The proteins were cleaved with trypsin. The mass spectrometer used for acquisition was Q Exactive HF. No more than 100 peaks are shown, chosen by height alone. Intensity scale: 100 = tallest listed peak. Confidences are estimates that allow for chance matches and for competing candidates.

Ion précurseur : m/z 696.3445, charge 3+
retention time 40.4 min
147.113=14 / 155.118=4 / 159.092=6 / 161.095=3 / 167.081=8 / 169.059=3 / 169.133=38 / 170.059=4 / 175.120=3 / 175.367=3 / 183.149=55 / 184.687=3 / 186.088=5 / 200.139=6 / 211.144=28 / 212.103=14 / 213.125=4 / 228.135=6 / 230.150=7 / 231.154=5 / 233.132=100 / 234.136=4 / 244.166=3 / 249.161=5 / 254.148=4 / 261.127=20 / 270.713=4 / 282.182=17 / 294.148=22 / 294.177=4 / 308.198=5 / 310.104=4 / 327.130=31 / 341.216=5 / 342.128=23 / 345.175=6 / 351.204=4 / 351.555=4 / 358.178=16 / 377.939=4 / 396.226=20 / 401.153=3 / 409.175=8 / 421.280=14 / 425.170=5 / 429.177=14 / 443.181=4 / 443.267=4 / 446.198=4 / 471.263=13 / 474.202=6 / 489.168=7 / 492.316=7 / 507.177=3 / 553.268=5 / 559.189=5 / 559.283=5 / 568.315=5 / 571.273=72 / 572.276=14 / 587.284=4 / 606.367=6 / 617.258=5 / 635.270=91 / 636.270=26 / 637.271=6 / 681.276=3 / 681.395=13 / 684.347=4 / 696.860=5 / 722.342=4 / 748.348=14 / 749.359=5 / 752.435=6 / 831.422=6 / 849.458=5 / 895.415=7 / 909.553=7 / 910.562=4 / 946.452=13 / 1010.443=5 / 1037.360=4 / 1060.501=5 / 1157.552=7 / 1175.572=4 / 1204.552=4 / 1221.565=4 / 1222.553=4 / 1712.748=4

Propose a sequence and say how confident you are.
- M[Oxidation]LPLPIANPNDFLPEDM[Oxidation]K (0.99)

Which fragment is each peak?
233.132,a2
635.270,y5
571.273,y5-CH4SO
327.130,internal-PND
636.270,y5 13C
342.128,internal-PED
294.148,y2
261.127,b2
396.226,internal-PIAN
282.182,internal-PIA
358.178,b3
572.276,y5-CH4SO 13C
421.280,internal-LPLP
147.113,y1
748.348,y6
946.452,y8-CH4SO
471.263,b4
681.395,b6
409.175,y3
230.150,y2-CH4SO
895.415,y7
1157.552,y10-CH4SO
492.316,internal-PLPIA
489.168,internal-PEDM[Oxidation]
637.271,y5 13C2
345.175,y3-CH4SO
752.435,b7
831.422,y7-CH4SO
617.258,y5-H2O
1010.443,y8
568.315,b5
849.458,b8-NH3
308.198,internal-PLP
234.136,a2 13C
587.284,internal-PNDFL
443.267,a4
1175.572,b11-NH3

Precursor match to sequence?
The calculated value is m/z 696.3444, and the resulting error is +0.1 ppm.

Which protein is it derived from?
Serine/threonine-protein kinase PTK2/STK2 (PTK2, P47116), residues 225 to 242.

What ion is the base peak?
m/z: 233.132 | Ion: a2 | Description: the first 2 residues (ML), charge 1+, minus CO

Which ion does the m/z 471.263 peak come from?
The signal at m/z 471.263 is annotated b4: the first 4 residues (MLPL), charge 1+.